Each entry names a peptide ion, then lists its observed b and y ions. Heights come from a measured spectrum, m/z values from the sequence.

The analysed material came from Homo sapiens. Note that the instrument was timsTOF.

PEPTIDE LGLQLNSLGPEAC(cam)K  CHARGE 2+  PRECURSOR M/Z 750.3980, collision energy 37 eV
661.297/100 = y6
507.223/78 = y4
975.456/48 = y9
726.414/43 = b7
525.340/35 = b5
774.381/30 = y7
1088.541/27 = y10

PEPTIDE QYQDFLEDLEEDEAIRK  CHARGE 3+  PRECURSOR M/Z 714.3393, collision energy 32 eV
673.825/100 = y11(2+)
730.367/100 = y12(2+)
803.902/92 = y13(2+)
989.490/83 = y8
925.444/82 = y15(2+)
861.415/75 = y14(2+)
487.335/70 = y4
997.953/58 = b16(2+)
860.447/54 = y7
535.215/52 = b4
1006.976/51 = y16(2+)
609.304/50 = y10(2+)
292.129/47 = b2
616.378/47 = y5
303.214/40 = y2
420.188/39 = b3
551.791/39 = y9(2+)
795.367/36 = b6
731.405/36 = y6
682.283/34 = b5
1102.574/29 = y9
1217.601/25 = y10
495.249/19 = y8(2+)

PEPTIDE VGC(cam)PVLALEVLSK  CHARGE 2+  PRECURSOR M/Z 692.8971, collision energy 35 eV
1068.666/100 = y10
317.128/73 = b3
872.545/41 = y8
626.333/31 = b6
759.461/28 = y7
1285.718/26 = y12
810.454/25 = b8
446.297/24 = y4
1038.565/23 = b10
414.181/23 = b4
347.229/22 = y3
513.249/16 = b5
697.370/16 = b7
971.614/16 = y9
1228.697/15 = y11
575.340/14 = y5
688.424/10 = y6

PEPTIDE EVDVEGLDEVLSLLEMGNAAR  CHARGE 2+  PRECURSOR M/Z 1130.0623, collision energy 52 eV
229.118/100 = b2
572.256/75 = b5
1061.541/69 = y10
742.362/61 = b7
1085.500/53 = b10
1174.625/46 = y11

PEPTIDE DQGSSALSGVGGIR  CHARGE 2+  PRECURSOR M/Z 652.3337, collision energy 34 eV
645.368/100 = y7
558.336/49 = y6
1060.575/21 = y12
301.114/19 = b3
1003.553/19 = y11
916.521/18 = y10
388.146/18 = b4
803.353/17 = b9
829.489/17 = y9
244.093/15 = b2
659.299/14 = b7
402.246/13 = y4
758.452/13 = y8
546.215/11 = b6
746.332/8 = b8
501.314/6 = y5

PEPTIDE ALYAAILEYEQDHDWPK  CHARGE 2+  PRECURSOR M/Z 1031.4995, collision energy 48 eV
490.266/100 = b5
925.416/37 = y7
603.350/35 = b6
244.166/33 = y2
419.229/31 = b4
1217.522/30 = y9
845.477/30 = b8
430.245/28 = y3
545.272/25 = y4
716.434/25 = b7
1459.649/24 = y11
682.331/20 = y5